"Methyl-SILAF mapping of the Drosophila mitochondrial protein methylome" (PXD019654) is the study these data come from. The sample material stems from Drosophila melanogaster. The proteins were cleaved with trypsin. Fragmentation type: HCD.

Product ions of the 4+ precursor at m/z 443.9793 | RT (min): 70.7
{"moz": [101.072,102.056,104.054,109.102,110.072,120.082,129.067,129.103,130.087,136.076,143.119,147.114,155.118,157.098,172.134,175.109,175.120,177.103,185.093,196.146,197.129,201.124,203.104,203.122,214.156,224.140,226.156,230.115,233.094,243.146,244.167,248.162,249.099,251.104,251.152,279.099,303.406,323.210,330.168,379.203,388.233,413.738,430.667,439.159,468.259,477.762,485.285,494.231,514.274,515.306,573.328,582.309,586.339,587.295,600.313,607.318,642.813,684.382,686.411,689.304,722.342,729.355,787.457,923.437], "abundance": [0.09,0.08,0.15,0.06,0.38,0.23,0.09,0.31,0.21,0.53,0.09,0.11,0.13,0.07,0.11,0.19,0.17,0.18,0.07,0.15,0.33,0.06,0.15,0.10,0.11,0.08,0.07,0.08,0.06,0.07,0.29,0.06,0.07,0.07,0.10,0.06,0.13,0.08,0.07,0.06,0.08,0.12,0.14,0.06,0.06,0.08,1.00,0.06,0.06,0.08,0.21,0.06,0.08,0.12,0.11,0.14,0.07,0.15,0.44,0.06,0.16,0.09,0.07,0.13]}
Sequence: QIVMQHLGHEDPNVR
Confidence: high, 99%
Formula: C75H121N25O23S
Intensity explained: 31%
Protein: V-type proton ATPase subunit H (VhaSFD, Q9V3J1)
Location: 414-428
Species: Drosophila melanogaster
Measured neutral mass: 1771.888 Da
Order not shown by the fragments: Q1-L7, G8-H9, N13-V14
Fragment ions: 175.120 = y1+, 388.233 = y3+, 485.285 = y4+, 243.146 = y4++, 729.355 = y6+, 923.437 = y8+, 587.295 = b10++, 468.259 = y4-NH3+, 642.813 = y11-NH3++, 224.140 = b2-H2O+, 323.210 = b3-H2O+, 582.309 = b5-H2O+, 101.072 = a1+, 214.156 = a2+, 439.159 = internal GHED, 102.056 = imm E, 104.054 = imm M, 110.072 = imm H